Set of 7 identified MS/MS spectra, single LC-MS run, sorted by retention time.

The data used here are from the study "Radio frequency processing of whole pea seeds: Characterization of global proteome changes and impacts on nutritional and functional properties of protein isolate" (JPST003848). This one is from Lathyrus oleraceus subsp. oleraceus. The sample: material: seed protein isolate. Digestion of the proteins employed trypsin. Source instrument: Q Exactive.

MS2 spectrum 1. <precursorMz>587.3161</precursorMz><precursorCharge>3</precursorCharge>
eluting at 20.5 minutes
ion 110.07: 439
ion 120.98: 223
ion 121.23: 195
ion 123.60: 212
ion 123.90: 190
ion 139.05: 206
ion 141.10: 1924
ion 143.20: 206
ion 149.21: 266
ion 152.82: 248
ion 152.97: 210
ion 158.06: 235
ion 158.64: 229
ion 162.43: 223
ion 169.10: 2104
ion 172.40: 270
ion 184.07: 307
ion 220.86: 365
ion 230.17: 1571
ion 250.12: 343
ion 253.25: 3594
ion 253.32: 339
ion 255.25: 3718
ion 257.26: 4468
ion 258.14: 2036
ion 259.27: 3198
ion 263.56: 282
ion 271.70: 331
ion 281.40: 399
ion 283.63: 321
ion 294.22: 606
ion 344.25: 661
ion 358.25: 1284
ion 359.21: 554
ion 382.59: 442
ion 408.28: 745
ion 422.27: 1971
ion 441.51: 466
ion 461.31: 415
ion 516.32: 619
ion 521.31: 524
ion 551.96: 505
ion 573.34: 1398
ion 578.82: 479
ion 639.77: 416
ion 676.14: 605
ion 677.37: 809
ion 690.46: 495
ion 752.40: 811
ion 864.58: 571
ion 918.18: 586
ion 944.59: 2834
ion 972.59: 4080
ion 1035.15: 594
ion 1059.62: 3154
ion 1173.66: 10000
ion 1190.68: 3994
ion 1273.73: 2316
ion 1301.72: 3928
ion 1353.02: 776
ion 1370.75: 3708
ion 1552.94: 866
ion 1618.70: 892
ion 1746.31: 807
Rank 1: [TMT6plex]-K[TMT6plex]QQESNQSNPAA
Certainty: 99%
Competing matches: n/a
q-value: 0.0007 | Organism: Pisum sativum | Order not fixed by the main ion series: S8-N9, P10-A12
Annotation: 258.14 -> y3, 294.22 -> b1(2+), 358.25 -> b2(2+), 422.27 -> b3(2+), 972.59 -> b4, 1059.62 -> b5, 1173.66 -> b6, 1301.72 -> b7, 521.31 -> b5-H2O(2+), 578.82 -> b6-NH3(2+), 1370.75 -> b8-H2O, 944.59 -> a4, 1273.73 -> a7, 230.17 -> tag ion

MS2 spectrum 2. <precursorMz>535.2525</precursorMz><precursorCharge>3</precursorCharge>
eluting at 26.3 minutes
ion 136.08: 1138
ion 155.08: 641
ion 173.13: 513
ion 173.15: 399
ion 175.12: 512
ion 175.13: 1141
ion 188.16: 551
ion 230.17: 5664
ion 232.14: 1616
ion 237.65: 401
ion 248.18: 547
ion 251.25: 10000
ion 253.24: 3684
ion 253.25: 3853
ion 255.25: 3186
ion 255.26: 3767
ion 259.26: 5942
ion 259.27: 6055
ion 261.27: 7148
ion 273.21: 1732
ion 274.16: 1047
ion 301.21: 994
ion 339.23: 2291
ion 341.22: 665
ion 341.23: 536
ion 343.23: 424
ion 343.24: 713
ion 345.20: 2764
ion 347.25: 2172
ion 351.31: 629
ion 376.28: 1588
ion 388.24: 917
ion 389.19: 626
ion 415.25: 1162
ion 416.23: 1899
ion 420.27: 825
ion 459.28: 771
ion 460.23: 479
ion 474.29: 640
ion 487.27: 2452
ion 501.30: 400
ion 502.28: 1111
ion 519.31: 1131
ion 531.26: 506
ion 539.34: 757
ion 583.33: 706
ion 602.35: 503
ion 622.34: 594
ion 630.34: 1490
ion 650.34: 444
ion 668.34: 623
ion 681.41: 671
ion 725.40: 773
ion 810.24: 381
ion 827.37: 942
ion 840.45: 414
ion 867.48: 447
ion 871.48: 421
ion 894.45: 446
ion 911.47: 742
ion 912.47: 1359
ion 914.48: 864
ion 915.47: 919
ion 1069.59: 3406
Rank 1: [TMT6plex]-ANSQM[Oxidation]PGYYDGR
Certainty: 90%
Competing matches: n/a
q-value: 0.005 | Organism: Pisum sativum | Order not fixed by the main ion series: P6-D10
Annotation: 175.12 -> y1, 232.14 -> y2, 827.37 -> y7, 301.21 -> b1, 415.25 -> b2, 502.28 -> b3, 630.34 -> b4, 273.21 -> a1, 474.29 -> a3, 602.35 -> a4, 136.08 -> imm. Y, 230.17 -> tag ion

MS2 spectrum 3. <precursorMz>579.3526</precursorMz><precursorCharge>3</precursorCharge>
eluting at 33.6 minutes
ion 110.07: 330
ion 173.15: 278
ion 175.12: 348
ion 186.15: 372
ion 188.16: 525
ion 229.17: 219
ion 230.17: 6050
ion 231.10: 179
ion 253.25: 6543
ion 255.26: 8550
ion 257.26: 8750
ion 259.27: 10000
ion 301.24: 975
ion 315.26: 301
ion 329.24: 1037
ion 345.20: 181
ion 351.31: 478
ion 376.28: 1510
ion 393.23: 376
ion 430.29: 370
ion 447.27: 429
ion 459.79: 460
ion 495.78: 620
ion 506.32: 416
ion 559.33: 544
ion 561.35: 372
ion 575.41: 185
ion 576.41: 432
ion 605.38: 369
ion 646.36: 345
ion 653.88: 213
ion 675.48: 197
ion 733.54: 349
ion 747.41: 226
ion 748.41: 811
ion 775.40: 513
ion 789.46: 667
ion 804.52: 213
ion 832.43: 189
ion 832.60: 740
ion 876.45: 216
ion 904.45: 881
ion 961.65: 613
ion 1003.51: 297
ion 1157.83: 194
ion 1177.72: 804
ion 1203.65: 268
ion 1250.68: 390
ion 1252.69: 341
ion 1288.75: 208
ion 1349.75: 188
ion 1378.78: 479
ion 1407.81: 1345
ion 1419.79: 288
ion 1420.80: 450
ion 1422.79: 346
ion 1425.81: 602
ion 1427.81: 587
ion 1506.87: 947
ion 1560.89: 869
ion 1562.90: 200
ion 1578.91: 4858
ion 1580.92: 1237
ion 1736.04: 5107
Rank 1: [TMT6plex]-VTESEEVK[TMT6plex]K[TMT6plex]
Certainty: 90%
Competing matches: n/a
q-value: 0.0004 | Organism: Pisum sativum | Order not fixed by the main ion series: none
Annotation: 376.28 -> y1, 733.54 -> y2, 832.60 -> y3, 961.65 -> y4, 1177.72 -> y6, 653.88 -> y7(2+), 1407.81 -> y8, 329.24 -> b1, 430.29 -> b2, 559.33 -> b3, 646.36 -> b4, 775.40 -> b5, 904.45 -> b6, 1003.51 -> b7, 1288.75 -> y7-H2O, 301.24 -> a1, 747.41 -> a5, 876.45 -> a6, 1736.04 -> prec, 230.17 -> tag ion

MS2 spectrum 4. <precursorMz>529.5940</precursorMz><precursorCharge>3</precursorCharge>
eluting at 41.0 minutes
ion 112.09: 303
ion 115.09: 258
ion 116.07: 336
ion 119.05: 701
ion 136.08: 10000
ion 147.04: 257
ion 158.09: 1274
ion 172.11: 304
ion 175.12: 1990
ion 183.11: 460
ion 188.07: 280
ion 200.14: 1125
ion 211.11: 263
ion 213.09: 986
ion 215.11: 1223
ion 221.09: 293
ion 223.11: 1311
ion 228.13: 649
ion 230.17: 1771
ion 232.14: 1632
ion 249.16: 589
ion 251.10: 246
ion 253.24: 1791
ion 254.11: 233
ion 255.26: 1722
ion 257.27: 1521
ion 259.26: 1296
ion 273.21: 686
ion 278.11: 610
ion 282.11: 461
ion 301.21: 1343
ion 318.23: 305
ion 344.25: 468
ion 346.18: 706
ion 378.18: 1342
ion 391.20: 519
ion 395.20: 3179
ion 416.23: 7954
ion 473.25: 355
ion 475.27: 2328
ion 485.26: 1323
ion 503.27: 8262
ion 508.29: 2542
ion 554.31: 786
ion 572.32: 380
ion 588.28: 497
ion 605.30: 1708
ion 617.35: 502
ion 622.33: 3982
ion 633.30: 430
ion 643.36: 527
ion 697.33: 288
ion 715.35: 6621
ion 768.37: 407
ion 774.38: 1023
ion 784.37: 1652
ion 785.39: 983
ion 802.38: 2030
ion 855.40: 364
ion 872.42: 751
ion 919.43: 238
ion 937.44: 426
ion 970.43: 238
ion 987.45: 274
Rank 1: [TMT6plex]-ADSPDSYNLYGR
Certainty: 99%
Competing matches: n/a
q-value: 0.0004 | Organism: Pisum sativum | Order not fixed by the main ion series: none
Annotation: 175.12 -> y1, 232.14 -> y2, 395.20 -> y3, 508.29 -> y4, 622.33 -> y5, 785.39 -> y6, 872.42 -> y7, 987.45 -> y8, 301.21 -> b1, 416.23 -> b2, 503.27 -> b3, 715.35 -> b5, 802.38 -> b6, 158.09 -> y1-NH3, 215.11 -> y2-NH3, 378.18 -> y3-NH3, 605.30 -> y5-NH3, 768.37 -> y6-NH3, 855.40 -> y7-NH3, 970.43 -> y8-NH3, 485.26 -> b3-H2O, 697.33 -> b5-H2O, 784.37 -> b6-H2O, 273.21 -> a1, 475.27 -> a3, 774.38 -> a6, 200.14 -> int. NL-CO, 213.09 -> int. PD, 221.09 -> int. YG, 223.11 -> int. SY-CO, 228.13 -> int. NL, 251.10 -> int. SY, 278.11 -> int. YN, 391.20 -> int. YNL, 112.09 -> imm. R-NH3, 136.08 -> imm. Y, 230.17 -> tag ion

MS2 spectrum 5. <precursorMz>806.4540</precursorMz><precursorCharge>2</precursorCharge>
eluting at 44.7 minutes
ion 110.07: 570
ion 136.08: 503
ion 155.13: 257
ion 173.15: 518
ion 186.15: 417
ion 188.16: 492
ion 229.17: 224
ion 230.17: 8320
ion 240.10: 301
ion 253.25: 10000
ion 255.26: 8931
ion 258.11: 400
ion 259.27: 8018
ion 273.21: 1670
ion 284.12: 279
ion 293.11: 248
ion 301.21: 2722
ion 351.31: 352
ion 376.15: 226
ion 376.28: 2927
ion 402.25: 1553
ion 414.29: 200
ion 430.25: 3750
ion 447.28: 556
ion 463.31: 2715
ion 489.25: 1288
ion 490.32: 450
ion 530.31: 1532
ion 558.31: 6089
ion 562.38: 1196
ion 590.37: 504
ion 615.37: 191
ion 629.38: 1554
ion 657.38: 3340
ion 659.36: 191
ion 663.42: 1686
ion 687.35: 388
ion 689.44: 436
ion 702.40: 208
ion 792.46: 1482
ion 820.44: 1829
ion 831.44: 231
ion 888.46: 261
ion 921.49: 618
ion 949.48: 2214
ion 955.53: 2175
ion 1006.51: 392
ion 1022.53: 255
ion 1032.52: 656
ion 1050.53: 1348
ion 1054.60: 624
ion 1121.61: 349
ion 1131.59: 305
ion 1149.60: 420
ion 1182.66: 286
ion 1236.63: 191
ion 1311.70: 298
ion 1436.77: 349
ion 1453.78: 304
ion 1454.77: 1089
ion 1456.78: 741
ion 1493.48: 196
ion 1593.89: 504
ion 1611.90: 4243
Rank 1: [TMT6plex]-AEQVYETVSK[TMT6plex]
Certainty: 99%
Competing matches: n/a
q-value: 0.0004 | Organism: Pisum sativum | Order not fixed by the main ion series: none
Annotation: 376.28 -> y1, 463.31 -> y2, 562.38 -> y3, 663.42 -> y4, 792.46 -> y5, 955.53 -> y6, 1054.60 -> y7, 1182.66 -> y8, 1311.70 -> y9, 301.21 -> b1, 430.25 -> b2, 558.31 -> b3, 657.38 -> b4, 820.44 -> b5, 949.48 -> b6, 1050.53 -> b7, 1149.60 -> b8, 1236.63 -> b9, 1032.52 -> b7-H2O, 1131.59 -> b8-H2O, 273.21 -> a1, 402.25 -> a2, 530.31 -> a3, 629.38 -> a4, 921.49 -> a6, 1022.53 -> a7, 1121.61 -> a8, 1611.90 -> prec, 240.10 -> int. EQ-H2O, 258.11 -> int. EQ, 293.11 -> int. YE, 136.08 -> imm. Y, 230.17 -> tag ion
Likely co-fragmented peptide: [TMT6plex]-GSDPTPGEAM[Oxidation]TIGQHVVDK[TMT6plex], charge 3, m/z 805.09; its peaks: 489.25 -> b3, 590.37 -> y3, 687.35 -> b5, 689.44 -> y4

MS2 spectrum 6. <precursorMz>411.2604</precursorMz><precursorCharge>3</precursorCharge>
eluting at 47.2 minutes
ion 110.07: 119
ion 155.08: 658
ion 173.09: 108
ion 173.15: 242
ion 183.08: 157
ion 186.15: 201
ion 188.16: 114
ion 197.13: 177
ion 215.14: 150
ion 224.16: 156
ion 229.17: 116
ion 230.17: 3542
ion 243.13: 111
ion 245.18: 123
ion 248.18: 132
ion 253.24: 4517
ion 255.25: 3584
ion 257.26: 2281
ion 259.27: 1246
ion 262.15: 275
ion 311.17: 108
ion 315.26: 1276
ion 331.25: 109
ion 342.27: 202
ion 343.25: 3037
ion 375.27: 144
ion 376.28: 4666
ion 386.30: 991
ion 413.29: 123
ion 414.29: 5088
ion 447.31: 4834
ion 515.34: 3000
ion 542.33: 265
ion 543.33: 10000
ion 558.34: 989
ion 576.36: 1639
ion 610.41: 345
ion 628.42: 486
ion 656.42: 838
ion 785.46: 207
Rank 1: [TMT6plex]-LAEIEAK[TMT6plex]
Certainty: 99%
Competing matches: n/a
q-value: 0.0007 | Order not fixed by the main ion series: none
Annotation: 376.28 -> y1, 447.31 -> y2, 224.16 -> y2(2+), 576.36 -> y3, 343.25 -> b1, 414.29 -> b2, 543.33 -> b3, 656.42 -> b4, 785.46 -> b5, 558.34 -> y3-H2O, 315.26 -> a1, 386.30 -> a2, 515.34 -> a3, 628.42 -> a4, 215.14 -> int. EI-CO, 243.13 -> int. EI, 230.17 -> tag ion

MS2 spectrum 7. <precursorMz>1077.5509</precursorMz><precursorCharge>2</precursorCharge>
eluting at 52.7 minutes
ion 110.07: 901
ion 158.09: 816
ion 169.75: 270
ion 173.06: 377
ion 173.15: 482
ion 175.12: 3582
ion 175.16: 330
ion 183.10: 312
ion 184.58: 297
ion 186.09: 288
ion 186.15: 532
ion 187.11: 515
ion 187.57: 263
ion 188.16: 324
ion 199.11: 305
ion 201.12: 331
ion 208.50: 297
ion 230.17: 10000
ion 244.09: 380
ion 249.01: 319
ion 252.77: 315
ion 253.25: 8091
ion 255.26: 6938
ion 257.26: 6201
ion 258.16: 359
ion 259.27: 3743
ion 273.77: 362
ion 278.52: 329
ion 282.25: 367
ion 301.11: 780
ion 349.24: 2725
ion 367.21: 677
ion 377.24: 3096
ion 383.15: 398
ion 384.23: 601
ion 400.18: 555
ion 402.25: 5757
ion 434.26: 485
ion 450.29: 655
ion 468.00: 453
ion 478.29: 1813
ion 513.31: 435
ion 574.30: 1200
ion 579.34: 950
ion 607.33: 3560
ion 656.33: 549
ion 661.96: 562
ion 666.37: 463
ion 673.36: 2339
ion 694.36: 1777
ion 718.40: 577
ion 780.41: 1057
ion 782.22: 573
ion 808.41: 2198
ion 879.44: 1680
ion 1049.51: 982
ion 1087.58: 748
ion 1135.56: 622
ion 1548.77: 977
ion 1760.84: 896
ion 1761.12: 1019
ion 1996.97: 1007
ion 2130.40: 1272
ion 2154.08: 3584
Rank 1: [TMT6plex]-FTESNASTVSVEVGDQVR
Certainty: 99%
Competing matches: n/a
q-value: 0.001 | Organism: Pisum sativum | Order not fixed by the main ion series: S7-T8, V9-E12, G14-D15, Q16-V17
Annotation: 175.12 -> y1, 402.25 -> y3, 574.30 -> y5, 673.36 -> y6, 1087.58 -> y10, 377.24 -> b1, 478.29 -> b2, 607.33 -> b3, 694.36 -> b4, 808.41 -> b5, 879.44 -> b6, 158.09 -> y1-NH3, 384.23 -> y3-H2O, 656.33 -> y6-NH3, 1760.84 -> y17-NH3, 1049.51 -> b8-H2O, 349.24 -> a1, 450.29 -> a2, 579.34 -> a3, 666.37 -> a4, 780.41 -> a5, 2154.08 -> prec, 301.11 -> int. GDQ, 400.18 -> int. VGDQ, 230.17 -> tag ion